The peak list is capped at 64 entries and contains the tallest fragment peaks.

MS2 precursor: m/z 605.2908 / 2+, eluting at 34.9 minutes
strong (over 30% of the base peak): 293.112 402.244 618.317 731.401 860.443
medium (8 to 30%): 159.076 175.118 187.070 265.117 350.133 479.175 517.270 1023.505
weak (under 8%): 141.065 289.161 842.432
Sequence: GEYEITDLNR (99%)
Modifications: none
Theoretical neutral mass: 1208.5673 Da
Mass error: -0.2 ppm
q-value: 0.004
Residues the ladder does not order: G1-E2
Annotated peaks: 159.076 a(2)+, 175.118 y(1)+, 187.070 b(2)+, 265.117 int EY-CO, 289.161 y(2)+, 293.112 int EY, 350.133 b(3)+, 402.244 y(3)+, 479.175 b(4)+, 517.270 y(4)+, 618.317 y(5)+, 731.401 y(6)+, 842.432 y(7)-H2O+, 860.443 y(7)+, 1023.505 y(8)+

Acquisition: Protease for the digest: trypsin. MS instrument: Q Exactive.